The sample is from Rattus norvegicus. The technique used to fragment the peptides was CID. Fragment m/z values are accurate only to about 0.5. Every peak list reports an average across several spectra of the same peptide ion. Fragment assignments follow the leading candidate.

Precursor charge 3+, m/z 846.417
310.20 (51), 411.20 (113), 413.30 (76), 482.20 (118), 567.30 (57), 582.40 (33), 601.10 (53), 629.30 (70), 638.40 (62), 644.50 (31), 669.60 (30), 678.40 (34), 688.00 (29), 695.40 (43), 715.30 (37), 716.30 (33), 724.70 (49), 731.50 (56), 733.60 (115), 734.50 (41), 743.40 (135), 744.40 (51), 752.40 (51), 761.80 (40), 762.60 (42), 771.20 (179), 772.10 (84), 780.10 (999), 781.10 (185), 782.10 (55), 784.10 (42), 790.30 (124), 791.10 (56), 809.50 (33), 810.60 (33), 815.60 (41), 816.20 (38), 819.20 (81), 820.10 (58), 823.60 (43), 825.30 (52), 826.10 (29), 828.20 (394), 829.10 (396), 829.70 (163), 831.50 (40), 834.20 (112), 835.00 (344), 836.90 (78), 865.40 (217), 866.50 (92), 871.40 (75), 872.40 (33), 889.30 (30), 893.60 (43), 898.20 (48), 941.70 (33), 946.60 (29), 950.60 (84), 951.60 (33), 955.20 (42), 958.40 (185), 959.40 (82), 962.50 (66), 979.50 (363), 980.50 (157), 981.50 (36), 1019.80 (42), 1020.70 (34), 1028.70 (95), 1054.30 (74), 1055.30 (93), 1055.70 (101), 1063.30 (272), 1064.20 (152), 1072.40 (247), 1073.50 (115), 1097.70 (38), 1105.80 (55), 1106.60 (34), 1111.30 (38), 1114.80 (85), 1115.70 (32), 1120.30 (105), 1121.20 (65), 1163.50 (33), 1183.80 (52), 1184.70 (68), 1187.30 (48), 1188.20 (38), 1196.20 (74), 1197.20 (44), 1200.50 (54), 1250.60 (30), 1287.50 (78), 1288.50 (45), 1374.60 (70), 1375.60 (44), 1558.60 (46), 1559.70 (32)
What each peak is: y2 +YK = 310.20, y3 +T = 411.20, y4 +A = 482.20, y5 +F = 629.30, y6 +N = 743.40, y7 +Q = 871.40, y8 +S = 958.40, y9 +N = 1072.40, y10 +Q = 1200.50, y11 +S = 1287.50, y12 +S = 1374.60, y14 +PS = 1558.60, y14++ = 780.10, y15++ +N = 836.90, y17++ +NI = 950.60, y19++ +PQ = 1063.30, y20++ +N = 1120.30, b4 = 413.30, b6 +PQ = 638.40, b7 +N = 752.40, b8 +I = 865.40, b9 +N = 979.50, b11 +PS = 1163.50, b11++ = 582.40, b12 +S = 1250.60, b14++ +SQ = 733.60, b15++ +N = 790.30, b16++ +S = 834.20, b19++ +QNF = 1028.70, b21++ +AT = 1114.80, b22++ +Y = 1196.20, b9-NH3 = 962.50, y6 iso1 = 744.40, b8 iso1 = 866.50, y7 iso1 = 872.40, y8 iso1 = 959.40, b9 iso1 = 980.50, y9 iso1 = 1073.50, y11 iso1 = 1288.50, y12 iso1 = 1375.60, y14 iso1 = 1559.70
Best candidate: VAKNPQNINPSSSQNSQNFATYK
Match probability: 0.99
Mods: none
Chemical formula: C108H169N33O38
Intensity explained: 54%
Species: Rattus norvegicus
Stretches of unproven order: V1-K3, P5-Q6, P10-S11